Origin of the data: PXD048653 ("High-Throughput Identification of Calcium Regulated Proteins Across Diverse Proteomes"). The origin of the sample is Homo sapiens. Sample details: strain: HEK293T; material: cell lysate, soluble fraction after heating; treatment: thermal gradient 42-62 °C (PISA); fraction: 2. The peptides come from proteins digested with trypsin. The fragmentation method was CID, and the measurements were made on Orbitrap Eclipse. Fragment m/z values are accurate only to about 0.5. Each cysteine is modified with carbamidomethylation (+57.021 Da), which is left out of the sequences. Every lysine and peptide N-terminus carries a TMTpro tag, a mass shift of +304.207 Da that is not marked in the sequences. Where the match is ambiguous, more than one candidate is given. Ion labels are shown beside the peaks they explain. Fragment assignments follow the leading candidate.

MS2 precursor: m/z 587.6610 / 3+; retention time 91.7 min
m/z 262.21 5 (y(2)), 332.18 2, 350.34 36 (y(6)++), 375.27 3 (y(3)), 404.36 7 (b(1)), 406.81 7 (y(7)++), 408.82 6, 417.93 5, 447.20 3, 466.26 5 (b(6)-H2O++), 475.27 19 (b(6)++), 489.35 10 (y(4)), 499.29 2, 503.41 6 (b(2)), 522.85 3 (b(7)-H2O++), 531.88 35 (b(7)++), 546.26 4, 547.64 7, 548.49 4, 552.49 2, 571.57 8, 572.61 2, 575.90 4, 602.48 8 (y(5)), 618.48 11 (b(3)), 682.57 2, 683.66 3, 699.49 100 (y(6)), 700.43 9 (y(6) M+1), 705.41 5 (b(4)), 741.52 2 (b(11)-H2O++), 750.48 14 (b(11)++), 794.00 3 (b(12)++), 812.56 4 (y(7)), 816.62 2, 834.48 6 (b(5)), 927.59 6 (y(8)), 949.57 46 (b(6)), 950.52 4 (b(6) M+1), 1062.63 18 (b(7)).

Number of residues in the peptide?
13 residues long.

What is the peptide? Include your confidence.
VVDSEDLPLNISR (0.90) / VVDSEDIPLNLSR (0.05)
The I/L forms fit the peaks equally well.

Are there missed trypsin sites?
Missed cleavages: none.

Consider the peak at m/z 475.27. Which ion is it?
The m/z 475.27 peak is b(6)++, meaning the first 6 residues (VVDSED), charge 2+.

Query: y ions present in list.
y2, y3, y4, y5, y6, y7 and y8.